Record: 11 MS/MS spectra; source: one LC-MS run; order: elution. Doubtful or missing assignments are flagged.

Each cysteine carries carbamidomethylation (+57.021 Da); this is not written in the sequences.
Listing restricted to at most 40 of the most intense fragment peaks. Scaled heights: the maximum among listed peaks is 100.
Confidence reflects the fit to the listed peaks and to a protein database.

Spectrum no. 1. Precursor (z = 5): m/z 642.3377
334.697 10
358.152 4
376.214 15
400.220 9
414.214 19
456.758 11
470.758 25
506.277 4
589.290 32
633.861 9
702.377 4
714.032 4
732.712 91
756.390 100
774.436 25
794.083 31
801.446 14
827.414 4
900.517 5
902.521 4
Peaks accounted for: 774.436 -> y8+, 902.521 -> y9+ +K, 633.861 -> y12++ +HVQ, 732.712 -> y21+++, 756.390 -> y22+++ +A, 794.083 -> y23+++ +L, 358.152 -> b3+ +GYH, 827.414 -> b7+, 414.214 -> b7++, 470.758 -> b8++ +L, 506.277 -> b9++ +A
Suggested sequence: GYHKPIMLAGGMGNIREDHVQKGEITVGAK picked at isotope +1 (about even)
Neutral mass: 3206.652 Da (M+1 peak)

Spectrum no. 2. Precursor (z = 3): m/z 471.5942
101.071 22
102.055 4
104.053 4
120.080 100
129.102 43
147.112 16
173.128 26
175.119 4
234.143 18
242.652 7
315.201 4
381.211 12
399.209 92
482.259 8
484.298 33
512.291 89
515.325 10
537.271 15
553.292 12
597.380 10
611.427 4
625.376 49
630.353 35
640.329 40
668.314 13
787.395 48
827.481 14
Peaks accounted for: 147.112 -> y1+ +K, 234.143 -> y2+ +S, 381.211 -> y3+ +F, 482.259 -> y4+ +T, 553.292 -> y5+ +A, 640.329 -> y6+ +S, 787.395 -> y7+ +F, 399.209 -> b3+ +RQN, 512.291 -> b4+ +L, 625.376 -> b5+ +L, 129.102 -> y1-H2O+, 484.298 -> a4+, 597.380 -> a5+, 101.071 -> imm(Q), 120.080 -> imm(F)
Suggested sequence: RQNLLFSATFSK picked at isotope +1 (almost certain)
Modifications: none; Theoretical neutral mass: 1410.7619 Da; Organism: Pseudomonas putida; Neutral mass: 1411.761 Da (M+1 peak)

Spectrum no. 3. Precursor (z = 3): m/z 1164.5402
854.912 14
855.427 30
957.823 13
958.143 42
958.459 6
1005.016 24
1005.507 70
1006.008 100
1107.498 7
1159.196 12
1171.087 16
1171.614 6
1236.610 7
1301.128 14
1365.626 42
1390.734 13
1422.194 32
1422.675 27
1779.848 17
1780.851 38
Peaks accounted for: 1171.087 -> y22++, 1236.610 -> y23++ +M, 1301.128 -> y24++ +E, 1422.194 -> y26++ +LE, 855.427 -> y16-H2O++
Suggested sequence: TAMCNALEEMGQTVEVHHHEVATAGQN(+0.98)EIGVK (less likely) or TAMCNALEEMGQTVEVHHHEVATAGQ(+0.98)NEIGVK (less likely) or TAMCNALEEMGQ(+0.98)TVEVHHHEVATAGQNEIGVK (less likely)
Same sequence; the site is what is uncertain.
Neutral mass: 3490.599 Da

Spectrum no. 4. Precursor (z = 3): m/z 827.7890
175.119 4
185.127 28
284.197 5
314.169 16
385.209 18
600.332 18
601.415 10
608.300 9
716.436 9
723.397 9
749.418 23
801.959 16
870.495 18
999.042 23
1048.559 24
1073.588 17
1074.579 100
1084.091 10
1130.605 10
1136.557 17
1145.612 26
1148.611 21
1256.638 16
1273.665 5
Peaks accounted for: 175.119 -> y1+ +R, 601.415 -> y5+, 716.436 -> y6+ +D, 1073.588 -> y9+ +DEI, 801.959 -> y14++, 870.495 -> y15++ +H, 999.042 -> y17++ +EQ, 1048.559 -> y18++ +V, 1084.091 -> y19++ +A, 1148.611 -> y20++ +E, 185.127 -> b2+ +AL, 314.169 -> b3+ +E, 385.209 -> b4+ +A
Suggested sequence: ALEAVEQHGIVFIDEIDKVAKR picked at isotope +1 (almost certain)
Modifications: none; Theoretical neutral mass: 2479.3435 Da; Organism: Pseudomonas putida; Neutral mass: 2480.345 Da (M+1 peak)

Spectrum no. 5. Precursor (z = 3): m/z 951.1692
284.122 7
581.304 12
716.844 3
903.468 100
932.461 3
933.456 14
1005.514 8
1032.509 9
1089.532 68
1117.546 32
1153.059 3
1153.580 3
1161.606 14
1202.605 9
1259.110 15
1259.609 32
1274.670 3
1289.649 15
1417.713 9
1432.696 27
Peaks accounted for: 903.468 -> y8+, 1032.509 -> y9+ +E, 1089.532 -> y10+ +G, 1202.605 -> y11+ +I, 1289.649 -> y12+ +S, 1417.713 -> y13+ +Q, 284.122 -> int(GEP)
Suggested sequence: GHQVNIGESVGVIAAQSIGEPGTQLTMR picked at isotope +2 (about even)
Neutral mass: 2850.486 Da (M+2 peak)

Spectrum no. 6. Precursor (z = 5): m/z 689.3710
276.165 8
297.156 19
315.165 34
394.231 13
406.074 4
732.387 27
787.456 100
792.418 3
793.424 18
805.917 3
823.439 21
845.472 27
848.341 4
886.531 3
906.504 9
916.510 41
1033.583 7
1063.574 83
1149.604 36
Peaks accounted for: 787.456 -> y7+, 394.231 -> y7++, 886.531 -> y8+ +V, 1033.583 -> y9+ +F, 805.917 -> y14++, 848.341 -> b8+, 823.439 -> b15++, 906.504 -> b17-H2O++
Suggested sequence: ATGMKDEDFKKPIIAIANSFTQFVPGHVHLK picked at isotope +3 (about even)
Neutral mass: 3441.819 Da (M+3 peak)

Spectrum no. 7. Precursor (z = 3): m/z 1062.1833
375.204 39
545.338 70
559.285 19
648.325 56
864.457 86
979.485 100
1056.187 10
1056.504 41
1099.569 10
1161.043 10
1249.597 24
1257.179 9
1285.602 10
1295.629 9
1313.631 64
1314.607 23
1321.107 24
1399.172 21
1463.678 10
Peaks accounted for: 545.338 -> y5+, 864.457 -> y8+ +GFD, 979.485 -> y9+ +N(+0.98), 1295.629 -> y12+ +GMK, 648.325 -> y12++, 1249.597 -> y23++, 1313.631 -> y25++ +GA, 559.285 -> b5+, 1099.569 -> b11+, 1161.043 -> b22++, 1056.187 -> parent-H2O+++, 1056.504 -> parent-NH3+++
Suggested sequence: KMEGLGAGEILLTSMDQDGMKN(+0.98)GFDLGVTR (about even)
Neutral mass: 3183.528 Da

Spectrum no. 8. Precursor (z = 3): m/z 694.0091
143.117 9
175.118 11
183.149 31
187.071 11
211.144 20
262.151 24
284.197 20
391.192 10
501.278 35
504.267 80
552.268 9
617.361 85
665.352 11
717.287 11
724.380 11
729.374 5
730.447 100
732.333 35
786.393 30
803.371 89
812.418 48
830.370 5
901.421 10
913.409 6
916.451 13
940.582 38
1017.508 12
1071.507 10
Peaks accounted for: 175.118 -> y1+ +R, 262.151 -> y2+ +S, 391.192 -> y3+ +E, 617.361 -> y5+ +LL, 730.447 -> y6+ +I, 940.582 -> y8+ +PI, 187.071 -> b2+ +GE
Suggested sequence: GESCALEGGYDPIILLESR picked at isotope +1 (highly likely)
Modifications: only the fixed ones; Theoretical neutral mass: 2077.9990 Da; Organism: Pseudomonas putida; Neutral mass: 2079.005 Da (M+1 peak)

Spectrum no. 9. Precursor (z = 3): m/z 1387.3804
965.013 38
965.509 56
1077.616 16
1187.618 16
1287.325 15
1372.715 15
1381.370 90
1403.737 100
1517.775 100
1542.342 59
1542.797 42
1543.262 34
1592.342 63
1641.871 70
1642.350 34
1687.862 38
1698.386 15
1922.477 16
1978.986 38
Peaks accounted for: 1077.616 -> y9+, 1403.737 -> y12+ +PND, 965.509 -> y18++, 1542.797 -> y29++, 1592.342 -> y30++ +V, 1641.871 -> y31++ +V, 1698.386 -> y32++ +L, 1922.477 -> b36++, 1978.986 -> b37++ +I, 1381.370 -> parent-H2O+++
Suggested sequence: TAEGQDYLVVATTRPETLLGDAAVAVN(+0.98)PNDERYQALIGK (less likely)
Neutral mass: 4159.119 Da

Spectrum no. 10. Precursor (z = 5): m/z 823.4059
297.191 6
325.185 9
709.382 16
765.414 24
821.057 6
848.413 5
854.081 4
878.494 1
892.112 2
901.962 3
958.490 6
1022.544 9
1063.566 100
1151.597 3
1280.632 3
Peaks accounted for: 765.414 -> y7+, 878.494 -> y8+ +L, 1022.544 -> y10+ +GS, 1151.597 -> y11+ +E, 821.057 -> b21+++, 1280.632 -> b22++ +V, 854.081 -> b22+++
Suggested sequence: CLTGYDLAHLRDEQGRFNLNSVLCGAEGSLGYVVEAK picked at isotope +1 (about even)
Neutral mass: 4111.993 Da (M+1 peak)

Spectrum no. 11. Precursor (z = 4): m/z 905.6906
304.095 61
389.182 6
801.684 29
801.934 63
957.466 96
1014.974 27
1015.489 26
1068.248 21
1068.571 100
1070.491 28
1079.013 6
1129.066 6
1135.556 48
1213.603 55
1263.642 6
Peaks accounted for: 957.466 -> y17++, 1014.974 -> y18++ +D, 1079.013 -> y19++ +Q, 1135.556 -> y20++ +L, 1213.603 -> y22++ +GV, 304.095 -> b3+ +MGD, 1070.491 -> y19-NH3++
Suggested sequence: MGDLQGIDYTVGVLQDPFQHFHMGITAENVSAK picked at isotope +1 (about even)
Neutral mass: 3618.733 Da (M+1 peak)

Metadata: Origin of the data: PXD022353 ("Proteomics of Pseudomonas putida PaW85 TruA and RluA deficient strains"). Source species: Pseudomonas putida KT2440. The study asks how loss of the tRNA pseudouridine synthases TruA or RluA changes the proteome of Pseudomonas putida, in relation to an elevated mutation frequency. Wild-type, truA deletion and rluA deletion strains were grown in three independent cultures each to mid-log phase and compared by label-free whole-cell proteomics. Sample conditions: strain: PaW85 (KT2440 isogenic); material: whole cells; genotype: wild type; medium: M9 glucose + casamino acids; time: mid-log phase. For digestion, trypsin was used. The mass spectrometer used for acquisition was LTQ Orbitrap XL.